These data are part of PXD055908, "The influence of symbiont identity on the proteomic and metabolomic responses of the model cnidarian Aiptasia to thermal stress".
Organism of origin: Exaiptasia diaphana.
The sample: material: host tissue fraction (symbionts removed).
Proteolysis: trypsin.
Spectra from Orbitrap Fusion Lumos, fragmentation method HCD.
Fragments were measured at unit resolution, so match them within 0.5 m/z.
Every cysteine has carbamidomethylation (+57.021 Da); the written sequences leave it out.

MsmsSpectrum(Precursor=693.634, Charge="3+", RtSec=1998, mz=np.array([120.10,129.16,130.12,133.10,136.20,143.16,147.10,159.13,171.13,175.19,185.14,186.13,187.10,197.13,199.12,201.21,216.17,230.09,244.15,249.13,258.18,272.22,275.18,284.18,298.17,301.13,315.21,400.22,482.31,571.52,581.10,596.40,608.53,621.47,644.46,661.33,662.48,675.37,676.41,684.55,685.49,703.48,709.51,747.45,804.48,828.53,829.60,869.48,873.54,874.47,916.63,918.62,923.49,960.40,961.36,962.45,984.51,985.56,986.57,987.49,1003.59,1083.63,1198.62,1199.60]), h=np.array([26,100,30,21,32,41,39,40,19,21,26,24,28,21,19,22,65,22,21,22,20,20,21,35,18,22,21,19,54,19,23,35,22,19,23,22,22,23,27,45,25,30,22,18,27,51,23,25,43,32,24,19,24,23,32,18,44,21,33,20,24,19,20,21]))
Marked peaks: y1-H2O at 129.16, Imm-Y at 136.20, y1 at 147.10, b2-NH3 at 199.12, b2 at 216.17, y2 at 284.18, b3-NH3 at 298.17, b3 at 315.21, y4 at 482.31, y5 at 596.40, y6 at 709.51, y7 at 869.48, y15-H2O²⁺ at 923.49, y8 at 984.51, y8+i at 985.56, y9 at 1083.63, y10 at 1198.62
Peptide matches:
1) TNVECNYDVDCINPTHK	near certain, 99%
Modifications: only the fixed ones | Chemical formula: C85H131N25O32S2 | Calculated monoisotopic mass: 2077.8833 Da | Share of listed intensity explained: 33% | Precursor neutral mass: 2077.880 Da | Residues the ladder does not order: T1-N2, E4-Y7, P14-T15